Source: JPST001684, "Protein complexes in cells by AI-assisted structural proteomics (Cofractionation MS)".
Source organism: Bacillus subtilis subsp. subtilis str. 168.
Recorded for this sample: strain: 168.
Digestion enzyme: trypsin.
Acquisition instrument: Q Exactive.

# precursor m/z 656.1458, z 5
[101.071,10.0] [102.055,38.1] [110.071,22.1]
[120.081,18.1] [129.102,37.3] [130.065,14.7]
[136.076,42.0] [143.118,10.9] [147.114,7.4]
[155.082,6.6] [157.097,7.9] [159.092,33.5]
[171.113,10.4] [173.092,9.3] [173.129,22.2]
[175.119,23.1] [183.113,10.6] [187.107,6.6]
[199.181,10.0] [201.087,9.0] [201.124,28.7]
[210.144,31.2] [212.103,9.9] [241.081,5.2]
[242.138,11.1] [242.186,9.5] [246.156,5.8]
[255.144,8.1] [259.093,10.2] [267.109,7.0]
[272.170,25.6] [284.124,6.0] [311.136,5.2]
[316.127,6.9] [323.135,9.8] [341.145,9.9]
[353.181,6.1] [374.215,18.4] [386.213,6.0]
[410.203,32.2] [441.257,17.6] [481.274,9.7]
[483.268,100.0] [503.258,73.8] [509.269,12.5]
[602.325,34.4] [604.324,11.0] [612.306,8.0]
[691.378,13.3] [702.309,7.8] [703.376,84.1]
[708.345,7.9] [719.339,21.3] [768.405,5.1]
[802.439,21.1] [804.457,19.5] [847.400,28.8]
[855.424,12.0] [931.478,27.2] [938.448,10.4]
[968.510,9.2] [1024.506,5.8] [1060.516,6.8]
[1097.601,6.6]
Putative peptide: RNGLYDQVTGILKEEGAVVHELSGVEPNPR [0.90]
Modified residues: none
Theoretical neutral mass: 3275.6899 Da
Precursor mass error: +0.8 ppm
Matched intensity: 37%
Cleavages seen: 12 of 29
Organism: Bacillus subtilis
Observed mass: 3275.693 Da
Fragment matches: 483.268: y_4, 136.076: immonium Y, 102.055: immonium E, 847.400: b_7, 272.170: y_2, 175.119: y_1, 110.071: immonium H, 719.339: b_6, 441.257: b_4, 855.424: y_8, 242.138: y_4^2, 604.324: b_5, 101.071: immonium Q, 341.145: int(EPN), 323.135: int(EPN-H2O), 968.510: y_9, 255.144: y_2-NH3, 612.306: y_5, 702.309: b_6-NH3, 386.213: y_3, 768.405: y_7